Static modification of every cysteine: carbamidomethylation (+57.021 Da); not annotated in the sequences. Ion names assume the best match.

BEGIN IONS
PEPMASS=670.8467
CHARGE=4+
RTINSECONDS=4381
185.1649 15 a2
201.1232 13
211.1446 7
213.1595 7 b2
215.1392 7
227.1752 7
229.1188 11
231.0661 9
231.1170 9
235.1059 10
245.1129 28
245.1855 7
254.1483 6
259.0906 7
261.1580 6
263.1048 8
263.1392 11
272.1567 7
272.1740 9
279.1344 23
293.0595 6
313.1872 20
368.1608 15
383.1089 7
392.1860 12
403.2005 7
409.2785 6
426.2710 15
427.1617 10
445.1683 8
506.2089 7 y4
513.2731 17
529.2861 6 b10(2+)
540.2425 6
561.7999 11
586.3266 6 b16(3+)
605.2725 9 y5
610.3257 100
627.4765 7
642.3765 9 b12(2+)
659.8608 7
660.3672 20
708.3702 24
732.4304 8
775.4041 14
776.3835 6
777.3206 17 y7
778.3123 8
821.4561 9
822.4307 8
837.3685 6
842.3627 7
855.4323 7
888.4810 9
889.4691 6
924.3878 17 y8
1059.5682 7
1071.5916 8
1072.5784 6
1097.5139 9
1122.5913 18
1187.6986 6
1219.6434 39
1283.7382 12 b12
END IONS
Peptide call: LVDAGLTHLHLLPTFQFGDVDDEK (0.90); or EEWISNTVTAVMVPPHIDGSEIVR picked at isotope +1 (0.05)
PTMs: none; Precursor error: +1.2 ppm; Intensity explained: 14%; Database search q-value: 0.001; Order not shown by the fragments: L1-V2, D3-H10, P13-Q16, G18-D19, D21-K24

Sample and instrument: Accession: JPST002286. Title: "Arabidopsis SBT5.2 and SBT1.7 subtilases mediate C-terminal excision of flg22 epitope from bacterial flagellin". Conditions of this sample: organism: Arabidopsis thaliana; strain: Columbia; material: leaf apoplastic fluid; genotype: wild type; extract: Lys-C/trypsin digest. Enzyme used for proteolysis: trypsin. These are HCD spectra acquired on Q Exactive.